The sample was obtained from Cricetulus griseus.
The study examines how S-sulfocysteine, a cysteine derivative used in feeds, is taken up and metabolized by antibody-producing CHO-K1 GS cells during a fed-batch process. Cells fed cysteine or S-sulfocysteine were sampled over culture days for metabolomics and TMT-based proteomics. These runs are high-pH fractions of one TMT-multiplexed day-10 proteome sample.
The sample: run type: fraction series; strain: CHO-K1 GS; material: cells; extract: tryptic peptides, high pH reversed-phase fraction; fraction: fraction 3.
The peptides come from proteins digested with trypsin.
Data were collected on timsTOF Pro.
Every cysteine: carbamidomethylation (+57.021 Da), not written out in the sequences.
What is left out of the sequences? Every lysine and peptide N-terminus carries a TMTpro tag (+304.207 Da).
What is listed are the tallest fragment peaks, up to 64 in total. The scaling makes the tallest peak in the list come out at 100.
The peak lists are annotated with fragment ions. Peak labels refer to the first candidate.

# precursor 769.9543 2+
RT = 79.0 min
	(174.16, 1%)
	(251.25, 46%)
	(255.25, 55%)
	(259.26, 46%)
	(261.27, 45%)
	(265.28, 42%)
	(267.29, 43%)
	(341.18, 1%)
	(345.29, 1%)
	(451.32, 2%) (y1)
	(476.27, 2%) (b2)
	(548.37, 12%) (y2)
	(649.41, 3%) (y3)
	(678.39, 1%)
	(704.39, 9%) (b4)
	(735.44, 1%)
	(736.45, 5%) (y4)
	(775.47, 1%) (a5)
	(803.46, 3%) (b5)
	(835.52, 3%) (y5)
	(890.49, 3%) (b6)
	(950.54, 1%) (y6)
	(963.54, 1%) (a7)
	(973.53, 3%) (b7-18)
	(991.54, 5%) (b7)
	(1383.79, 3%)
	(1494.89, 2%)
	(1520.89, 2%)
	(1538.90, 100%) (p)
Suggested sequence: GNLDVSTPK
Confidence in the match: high, 90%
Modified residues: only the fixed ones; Calculated mass: 1537.8961 Da; Mass error: -1.3 ppm; Matched intensity: 35%; Backbone bonds with an ion: 7 of 8; Residues whose order the peaks leave open: G1-N2